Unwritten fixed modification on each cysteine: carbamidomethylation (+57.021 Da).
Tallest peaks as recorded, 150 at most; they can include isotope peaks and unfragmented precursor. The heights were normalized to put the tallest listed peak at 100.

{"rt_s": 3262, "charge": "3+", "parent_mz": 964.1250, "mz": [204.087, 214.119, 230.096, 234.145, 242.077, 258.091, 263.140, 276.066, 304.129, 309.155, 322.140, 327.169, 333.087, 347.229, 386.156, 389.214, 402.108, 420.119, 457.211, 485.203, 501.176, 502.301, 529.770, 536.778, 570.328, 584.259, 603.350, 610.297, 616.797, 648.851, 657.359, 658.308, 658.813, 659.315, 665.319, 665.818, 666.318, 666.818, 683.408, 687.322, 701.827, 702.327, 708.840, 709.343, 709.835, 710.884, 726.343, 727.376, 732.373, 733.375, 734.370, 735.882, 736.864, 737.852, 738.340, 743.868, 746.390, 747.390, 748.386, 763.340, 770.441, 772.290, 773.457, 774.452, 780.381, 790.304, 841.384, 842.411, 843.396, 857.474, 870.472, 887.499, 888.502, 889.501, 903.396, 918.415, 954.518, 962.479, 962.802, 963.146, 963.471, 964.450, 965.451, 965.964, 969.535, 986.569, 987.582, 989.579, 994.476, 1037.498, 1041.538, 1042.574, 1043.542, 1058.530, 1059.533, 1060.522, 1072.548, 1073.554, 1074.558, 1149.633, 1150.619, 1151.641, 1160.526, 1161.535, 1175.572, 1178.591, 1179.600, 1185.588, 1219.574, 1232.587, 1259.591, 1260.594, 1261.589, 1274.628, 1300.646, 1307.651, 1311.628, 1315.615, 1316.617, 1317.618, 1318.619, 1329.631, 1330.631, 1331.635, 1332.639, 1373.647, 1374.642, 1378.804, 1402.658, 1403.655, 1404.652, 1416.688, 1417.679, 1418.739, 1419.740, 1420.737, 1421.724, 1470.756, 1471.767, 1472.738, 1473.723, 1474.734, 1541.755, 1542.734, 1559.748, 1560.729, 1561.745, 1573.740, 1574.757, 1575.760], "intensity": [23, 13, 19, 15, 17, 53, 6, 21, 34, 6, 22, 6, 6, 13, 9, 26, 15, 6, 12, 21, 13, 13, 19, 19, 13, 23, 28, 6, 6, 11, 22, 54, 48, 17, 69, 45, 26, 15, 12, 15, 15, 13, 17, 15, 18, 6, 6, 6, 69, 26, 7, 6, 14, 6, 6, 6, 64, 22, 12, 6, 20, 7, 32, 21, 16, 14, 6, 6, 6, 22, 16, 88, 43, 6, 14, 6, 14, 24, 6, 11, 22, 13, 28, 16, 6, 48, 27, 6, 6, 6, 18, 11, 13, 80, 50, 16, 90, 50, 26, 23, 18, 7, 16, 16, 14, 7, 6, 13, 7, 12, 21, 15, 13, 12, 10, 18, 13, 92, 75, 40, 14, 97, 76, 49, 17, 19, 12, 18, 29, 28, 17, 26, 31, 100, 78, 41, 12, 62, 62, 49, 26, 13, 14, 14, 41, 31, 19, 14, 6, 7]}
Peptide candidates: unknown
Observed mass: 2889.353 Da

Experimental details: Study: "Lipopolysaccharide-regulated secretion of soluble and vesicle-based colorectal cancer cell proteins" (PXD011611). Biological source: Homo sapiens. Experimental condition: health: colorectal cancer. Enzymatic digestion was performed using trypsin. Spectra from Q Exactive, fragmentation method HCD.